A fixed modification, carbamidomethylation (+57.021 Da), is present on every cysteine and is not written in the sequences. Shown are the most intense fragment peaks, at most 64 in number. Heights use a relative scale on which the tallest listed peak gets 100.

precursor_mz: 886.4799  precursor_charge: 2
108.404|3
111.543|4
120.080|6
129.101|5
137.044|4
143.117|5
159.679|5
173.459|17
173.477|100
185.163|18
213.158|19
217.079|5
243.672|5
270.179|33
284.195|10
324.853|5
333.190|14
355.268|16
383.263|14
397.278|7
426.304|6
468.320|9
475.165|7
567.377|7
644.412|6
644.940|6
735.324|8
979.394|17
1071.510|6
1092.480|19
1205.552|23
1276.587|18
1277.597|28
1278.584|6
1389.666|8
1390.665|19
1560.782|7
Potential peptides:
* VLGILALIDEGETDWK [99%]
Molecular formula: C81H130N18O26
Precursor error: +2.8 ppm
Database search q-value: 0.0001
Measured neutral mass: 1770.945 Da
Order not fixed by the main ion series: V1-L2, D9-E10, G11-D14, W15-K16
Peaks accounted for: {"129.101": "y1-H2O", "185.163": "a2", "213.158": "b2", "270.179": "b3", "284.195": "int(LGI)", "333.190": "y2", "355.268": "a4", "383.263": "b4", "397.278": "int(LGIL)", "567.377": "b6", "735.324": "y6", "979.394": "y8", "1092.480": "y9", "1205.552": "y10", "1276.587": "y11", "1389.666": "y12"}

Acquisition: Sample origin: Labeo rohita. The peptides come from proteins digested with trypsin. Tandem mass spectra were obtained on Orbitrap Fusion by means of HCD fragmentation.